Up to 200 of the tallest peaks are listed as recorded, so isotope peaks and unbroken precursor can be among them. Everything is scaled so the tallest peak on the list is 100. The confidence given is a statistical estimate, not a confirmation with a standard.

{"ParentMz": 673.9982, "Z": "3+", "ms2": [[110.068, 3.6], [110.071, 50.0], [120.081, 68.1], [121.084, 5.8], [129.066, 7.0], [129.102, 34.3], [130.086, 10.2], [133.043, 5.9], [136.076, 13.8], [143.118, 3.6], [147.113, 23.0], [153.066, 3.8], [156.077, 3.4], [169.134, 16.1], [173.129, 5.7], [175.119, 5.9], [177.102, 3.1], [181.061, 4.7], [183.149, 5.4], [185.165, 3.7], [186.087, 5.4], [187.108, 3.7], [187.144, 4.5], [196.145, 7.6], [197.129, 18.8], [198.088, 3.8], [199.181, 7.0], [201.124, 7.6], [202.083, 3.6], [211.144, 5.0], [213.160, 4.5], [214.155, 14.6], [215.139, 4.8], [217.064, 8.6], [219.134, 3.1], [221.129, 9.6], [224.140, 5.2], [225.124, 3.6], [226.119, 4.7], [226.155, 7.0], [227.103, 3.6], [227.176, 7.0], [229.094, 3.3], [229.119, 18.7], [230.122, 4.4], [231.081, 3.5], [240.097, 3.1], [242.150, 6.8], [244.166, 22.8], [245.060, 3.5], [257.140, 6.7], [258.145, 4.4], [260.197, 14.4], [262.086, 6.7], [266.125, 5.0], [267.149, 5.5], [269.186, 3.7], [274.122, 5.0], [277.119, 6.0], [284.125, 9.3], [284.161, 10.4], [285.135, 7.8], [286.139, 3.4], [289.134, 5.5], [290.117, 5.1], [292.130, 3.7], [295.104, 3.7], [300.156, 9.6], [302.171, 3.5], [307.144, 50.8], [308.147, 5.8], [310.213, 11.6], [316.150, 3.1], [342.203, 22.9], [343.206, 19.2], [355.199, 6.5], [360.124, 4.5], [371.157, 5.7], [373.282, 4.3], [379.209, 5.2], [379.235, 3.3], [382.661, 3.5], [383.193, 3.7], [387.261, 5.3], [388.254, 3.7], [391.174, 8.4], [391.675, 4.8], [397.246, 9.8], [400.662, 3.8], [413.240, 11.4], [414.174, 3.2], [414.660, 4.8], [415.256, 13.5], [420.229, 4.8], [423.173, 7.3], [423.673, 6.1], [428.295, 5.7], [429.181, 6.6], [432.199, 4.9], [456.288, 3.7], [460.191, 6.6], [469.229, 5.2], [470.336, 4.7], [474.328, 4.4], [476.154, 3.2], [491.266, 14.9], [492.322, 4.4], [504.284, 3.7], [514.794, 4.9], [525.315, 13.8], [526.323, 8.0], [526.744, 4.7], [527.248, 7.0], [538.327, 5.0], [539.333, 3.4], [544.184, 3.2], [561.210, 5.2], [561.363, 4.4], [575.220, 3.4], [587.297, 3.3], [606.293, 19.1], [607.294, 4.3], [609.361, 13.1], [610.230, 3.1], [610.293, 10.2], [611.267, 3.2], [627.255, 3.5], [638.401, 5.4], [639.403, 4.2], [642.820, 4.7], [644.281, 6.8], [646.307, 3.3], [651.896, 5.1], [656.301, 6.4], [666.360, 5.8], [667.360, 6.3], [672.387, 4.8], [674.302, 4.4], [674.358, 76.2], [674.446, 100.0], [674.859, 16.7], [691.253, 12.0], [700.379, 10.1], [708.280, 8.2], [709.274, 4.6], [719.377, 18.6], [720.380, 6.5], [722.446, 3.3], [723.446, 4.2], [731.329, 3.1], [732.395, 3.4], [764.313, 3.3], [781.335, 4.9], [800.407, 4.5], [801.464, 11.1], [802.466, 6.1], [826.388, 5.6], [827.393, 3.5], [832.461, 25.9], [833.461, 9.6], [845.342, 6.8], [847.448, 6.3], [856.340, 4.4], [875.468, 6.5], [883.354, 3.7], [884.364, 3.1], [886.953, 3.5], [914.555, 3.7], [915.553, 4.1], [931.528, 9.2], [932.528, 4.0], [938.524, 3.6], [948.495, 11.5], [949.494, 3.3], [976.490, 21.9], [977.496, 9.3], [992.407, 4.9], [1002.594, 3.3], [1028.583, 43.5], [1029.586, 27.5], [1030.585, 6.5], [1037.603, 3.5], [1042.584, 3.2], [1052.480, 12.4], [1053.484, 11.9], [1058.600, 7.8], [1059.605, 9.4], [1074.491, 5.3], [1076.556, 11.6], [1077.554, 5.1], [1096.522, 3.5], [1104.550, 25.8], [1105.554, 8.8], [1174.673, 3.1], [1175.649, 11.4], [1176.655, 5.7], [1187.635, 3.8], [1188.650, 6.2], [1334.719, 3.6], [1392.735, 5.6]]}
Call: M(ox)NNNAFHFPVLLDAIC(cam)K, 0.99
Mods: oxidation on M1 and carbamidomethylation on C16
Chemical formula: C90H138N24O25S2
Calculated monoisotopic mass: 2018.9706 Da
Precursor mass error: +1.1 ppm
Matched intensity: 37%
Measured neutral mass: 2018.973 Da
Order not shown by the fragments: M1-N2, N3-A5
Labelled peaks: 147.113: y_1, 307.144: y_2, 420.229: y_3, 491.266: y_4, 606.293: y_5, 719.377: y_6, 832.461: y_7, 931.528: y_8, 1028.583: y_9, 514.794: y_9++, 1175.649: y_10, 262.086: b_2, 561.210: b_5, 708.280: b_6, 845.342: b_7, 423.173: b_7++, 992.407: b_8, 129.102: y_1-H2O, 130.086: y_1-NH3, 289.134: y_2-H2O, 290.117: y_2-NH3, 198.088: b_2-CH4SO, 245.060: b_2-NH3, 544.184: b_5-NH3, 644.281: b_6-CH4SO, 691.253: b_6-NH3, 781.335: b_7-CH4SO, 414.660: b_7-NH3++, 300.156: int LDA, 310.213: int PVL, 342.203: int LLD, 413.240: int LLDA, 414.174: int NNNA, 432.199: int FHF, 460.191: int DAIC(cam), 538.327: int PVLLD, 609.361: int PVLLDA, 110.071: imm(H), 120.081: imm(F), 133.043: imm(C(cam)), 121.084: imm(F) isotope, 308.147: y_2 isotope, 423.673: b_7++ isotope, 539.333: int PVLLD isotope, 607.294: y_5 isotope, 709.274: b_6 isotope, 720.380: y_6 isotope, 833.461: y_7 isotope, 932.528: y_8 isotope, 1029.586: y_9 isotope, 1030.585: y_9 2nd isotope, 1176.655: y_10 isotope

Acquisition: The sample was obtained from Borreliella burgdorferi. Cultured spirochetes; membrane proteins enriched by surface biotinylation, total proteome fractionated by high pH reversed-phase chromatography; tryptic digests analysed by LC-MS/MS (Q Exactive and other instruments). Recorded for this sample: run type: fraction series; strain: B31-5A4; extract: total proteome, high pH reversed-phase fractionation; fraction: fraction 13.